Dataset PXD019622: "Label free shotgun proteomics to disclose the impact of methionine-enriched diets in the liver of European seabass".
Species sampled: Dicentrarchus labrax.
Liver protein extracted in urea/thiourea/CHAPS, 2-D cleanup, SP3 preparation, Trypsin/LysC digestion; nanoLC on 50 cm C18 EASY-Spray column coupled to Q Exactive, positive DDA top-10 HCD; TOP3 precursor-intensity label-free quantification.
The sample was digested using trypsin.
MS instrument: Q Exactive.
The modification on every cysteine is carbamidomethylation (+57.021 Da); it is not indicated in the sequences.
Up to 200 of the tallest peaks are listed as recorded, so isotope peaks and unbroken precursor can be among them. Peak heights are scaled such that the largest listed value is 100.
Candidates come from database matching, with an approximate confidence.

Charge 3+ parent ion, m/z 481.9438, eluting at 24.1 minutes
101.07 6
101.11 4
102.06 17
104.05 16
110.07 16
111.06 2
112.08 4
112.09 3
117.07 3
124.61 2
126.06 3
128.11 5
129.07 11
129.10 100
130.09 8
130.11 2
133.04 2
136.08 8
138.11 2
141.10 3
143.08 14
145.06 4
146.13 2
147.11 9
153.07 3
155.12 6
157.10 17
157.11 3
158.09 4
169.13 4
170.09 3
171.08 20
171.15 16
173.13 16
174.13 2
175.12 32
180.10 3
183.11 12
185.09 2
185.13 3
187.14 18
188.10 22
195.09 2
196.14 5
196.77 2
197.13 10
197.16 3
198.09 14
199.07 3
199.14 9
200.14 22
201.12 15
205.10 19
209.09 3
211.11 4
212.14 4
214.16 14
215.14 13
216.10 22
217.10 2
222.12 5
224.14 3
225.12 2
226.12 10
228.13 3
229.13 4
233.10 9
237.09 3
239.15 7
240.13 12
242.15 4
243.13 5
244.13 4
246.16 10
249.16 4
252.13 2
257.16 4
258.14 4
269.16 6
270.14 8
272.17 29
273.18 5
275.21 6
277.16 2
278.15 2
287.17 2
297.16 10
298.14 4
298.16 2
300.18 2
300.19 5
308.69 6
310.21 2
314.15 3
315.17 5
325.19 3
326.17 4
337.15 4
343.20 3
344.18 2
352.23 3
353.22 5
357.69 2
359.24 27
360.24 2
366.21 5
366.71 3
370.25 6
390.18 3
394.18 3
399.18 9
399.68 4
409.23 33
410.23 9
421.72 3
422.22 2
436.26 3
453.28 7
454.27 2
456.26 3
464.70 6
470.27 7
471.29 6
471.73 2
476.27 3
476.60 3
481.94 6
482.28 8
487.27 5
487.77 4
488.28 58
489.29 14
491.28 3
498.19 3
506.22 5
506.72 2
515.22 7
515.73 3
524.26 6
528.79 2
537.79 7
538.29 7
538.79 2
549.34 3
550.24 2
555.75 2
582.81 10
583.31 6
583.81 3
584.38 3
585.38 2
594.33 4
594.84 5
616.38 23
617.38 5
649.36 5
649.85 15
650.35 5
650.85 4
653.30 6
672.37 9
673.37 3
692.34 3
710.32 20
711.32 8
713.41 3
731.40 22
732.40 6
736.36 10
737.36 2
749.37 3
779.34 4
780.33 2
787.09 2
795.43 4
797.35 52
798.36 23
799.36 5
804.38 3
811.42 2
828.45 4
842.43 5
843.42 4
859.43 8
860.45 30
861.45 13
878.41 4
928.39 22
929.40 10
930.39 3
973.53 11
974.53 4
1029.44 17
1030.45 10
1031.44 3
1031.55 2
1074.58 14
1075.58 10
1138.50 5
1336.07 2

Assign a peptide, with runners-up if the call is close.
KQITIEDKEIAR [0.99]

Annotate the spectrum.
m/z 175.12: y1
m/z 246.16: y2
m/z 359.24: y3
m/z 488.28: y4
m/z 616.38: y5
m/z 308.69: y5++
m/z 731.40: y6
m/z 366.21: y6++
m/z 860.45: y7
m/z 973.53: y8
m/z 487.27: y8++
m/z 1074.58: y9
m/z 537.79: y9++
m/z 594.33: y10++
m/z 257.16: b2
m/z 370.25: b3
m/z 471.29: b4
m/z 584.38: b5
m/z 713.41: b6
m/z 828.45: b7
m/z 157.11: y1-H2O
m/z 158.09: y1-NH3
m/z 229.13: y2-NH3
m/z 470.27: y4-H2O
m/z 300.18: y5-NH3++
m/z 357.69: y6-NH3++
m/z 842.43: y7-H2O
m/z 843.42: y7-NH3
m/z 421.72: y7-H2O++
m/z 528.79: y9-H2O++
m/z 649.36: y11-H2O++
m/z 649.85: y11-NH3++
m/z 239.15: b2-H2O
m/z 240.13: b2-NH3
m/z 352.23: b3-H2O
m/z 353.22: b3-NH3
m/z 453.28: b4-H2O
m/z 454.27: b4-NH3
m/z 811.42: b7-NH3
m/z 101.11: a1
m/z 476.27: prec-NH3+++
m/z 481.94: prec+++
m/z 325.19: QIT-H2O internal
m/z 326.17: TIE-H2O internal
m/z 343.20: QIT internal
m/z 344.18: TIE internal
m/z 101.07: Imm-Q
m/z 102.06: Imm-E
m/z 112.09: Imm-R-NH3
m/z 360.24: y3 M+1
m/z 366.71: y6++ M+1
m/z 422.22: y7-H2O++ M+1
m/z 476.60: prec-NH3+++ M+1
m/z 482.28: prec+++ M+1
m/z 487.77: y8++ M+1
m/z 489.29: y4 M+1
m/z 538.29: y9++ M+1
m/z 538.79: y9++ M+2
m/z 585.38: b5 M+1
m/z 594.84: y10++ M+1
m/z 617.38: y5 M+1
m/z 650.35: y11-NH3++ M+1
m/z 650.85: y11-NH3++ M+2
m/z 732.40: y6 M+1
m/z 861.45: y7 M+1
m/z 974.53: y8 M+1
m/z 1075.58: y9 M+1
Apparently also in the isolation window: NTVVTMSGEDHPR/3 at m/z 481.56, with b2 216.10, y2 272.17, b3 315.17, y3 409.23, y4 524.26, y5 653.30, y6 710.32, y7 797.35, y8 928.39, y9 1029.44